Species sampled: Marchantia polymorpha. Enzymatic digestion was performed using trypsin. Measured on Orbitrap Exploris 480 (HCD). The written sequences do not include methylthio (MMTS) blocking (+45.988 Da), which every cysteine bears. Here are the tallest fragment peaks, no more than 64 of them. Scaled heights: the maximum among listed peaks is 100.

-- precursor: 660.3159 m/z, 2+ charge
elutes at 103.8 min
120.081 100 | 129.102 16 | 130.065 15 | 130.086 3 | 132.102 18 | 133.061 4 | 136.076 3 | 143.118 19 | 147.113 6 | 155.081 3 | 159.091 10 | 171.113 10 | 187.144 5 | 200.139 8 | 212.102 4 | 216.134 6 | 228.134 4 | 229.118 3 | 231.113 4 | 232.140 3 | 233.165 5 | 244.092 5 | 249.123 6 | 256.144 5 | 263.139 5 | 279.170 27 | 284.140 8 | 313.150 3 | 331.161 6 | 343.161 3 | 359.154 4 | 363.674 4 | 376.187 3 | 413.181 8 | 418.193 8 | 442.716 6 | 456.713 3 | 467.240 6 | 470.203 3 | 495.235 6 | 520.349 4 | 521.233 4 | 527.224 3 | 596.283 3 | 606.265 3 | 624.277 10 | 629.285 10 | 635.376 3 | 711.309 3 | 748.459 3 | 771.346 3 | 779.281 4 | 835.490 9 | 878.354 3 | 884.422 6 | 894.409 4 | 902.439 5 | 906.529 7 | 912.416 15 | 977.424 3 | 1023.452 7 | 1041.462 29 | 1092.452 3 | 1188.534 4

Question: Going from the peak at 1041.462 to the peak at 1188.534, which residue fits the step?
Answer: gap=147.072; residue=phenylalanine (F); residue mass=147.068

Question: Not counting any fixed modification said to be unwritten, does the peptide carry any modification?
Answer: No, none to report.

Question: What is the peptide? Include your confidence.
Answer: SKDSPGGPWEFL
P(correct): 0.99

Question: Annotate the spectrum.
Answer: immonium F (120.081), b10 (1041.462), y2 (279.170), y1 (132.102), b9 (912.416), immonium W (159.091), b7 (629.285), PGGPWE internal (624.277), PWE internal (413.181), PW internal (284.140), b4 (418.193), b10-18 (1023.452), PGGPW internal (495.235), b2 (216.134), y8-18 (884.422), b3 (331.161), PW-28 internal (256.144), y8 (902.439), b10^2 (521.233), b9-18 (894.409), b11 (1188.534), PGG internal (212.102), b8^2 (363.674), b9^2 (456.713), b3-18 (313.150), PG internal (155.081), GPWE internal (470.203)